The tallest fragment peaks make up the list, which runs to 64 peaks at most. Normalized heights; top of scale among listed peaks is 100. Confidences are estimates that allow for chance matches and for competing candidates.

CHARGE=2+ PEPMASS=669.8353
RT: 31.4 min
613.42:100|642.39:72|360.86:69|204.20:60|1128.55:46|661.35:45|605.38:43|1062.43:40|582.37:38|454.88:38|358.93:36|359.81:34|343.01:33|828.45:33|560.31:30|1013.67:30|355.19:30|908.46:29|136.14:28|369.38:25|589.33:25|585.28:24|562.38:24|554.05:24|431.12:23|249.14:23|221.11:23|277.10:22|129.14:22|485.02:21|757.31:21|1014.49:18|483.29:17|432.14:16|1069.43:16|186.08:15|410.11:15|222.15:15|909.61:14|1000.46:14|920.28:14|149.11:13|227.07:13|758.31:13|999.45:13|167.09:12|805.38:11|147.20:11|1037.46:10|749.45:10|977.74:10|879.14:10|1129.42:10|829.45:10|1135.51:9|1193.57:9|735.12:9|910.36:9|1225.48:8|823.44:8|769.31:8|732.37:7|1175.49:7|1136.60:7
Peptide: LPDGQADGGPGAVGK, 0.99
Theoretical neutral mass: 1337.6575 Da; Share of listed intensity explained: 43%; Bonds covered: 10 of 14; Source protein: Alpha-(1,6)-fucosyltransferase isoform X1 (fut8a, A0AC58HP24); Protein positions: 69-83; Taxon: Danio rerio; Precursor neutral mass: 1337.656 Da
Marked peaks:
129.14  y(1)-H2O
147.20  y(1)
186.08  y(2)-H2O
204.20  y(2)
355.19  a(4)
483.29  a(5)
582.37  b(6)
585.28  y(7)
613.42  y(14)^2
642.39  y(8)
757.31  y(9)
758.31  y(9)+i
828.45  y(10)
829.45  y(10)+i
908.46  b(10)
909.61  b(10)+i
1013.67  y(12)
1014.49  y(12)+i
1128.55  y(13)
1129.42  y(13)+i
1135.51  b(13)
1136.60  b(13)+i
1175.49  b(14)-NH3
1225.48  y(14)

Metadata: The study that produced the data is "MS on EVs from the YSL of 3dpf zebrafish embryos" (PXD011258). The sample was taken from Danio rerio. The study characterises extracellular vesicles (exosomes) in zebrafish using CD63-pHluorin as a marker. EVs from cultured zebrafish fibroblasts were profiled first. Then EVs from dissociated 3 dpf embryos expressing CD63-pHluorin in the yolk syncytial layer were enriched by GFP-trap and compared with a background pull-down from non-expressing control embryos. Conditions of this sample: material: extracellular vesicles. Protein cleavage by trypsin. Data were collected with HCD fragmentation on LTQ Orbitrap. Fragments were measured at unit resolution, so match them within 0.5 m/z.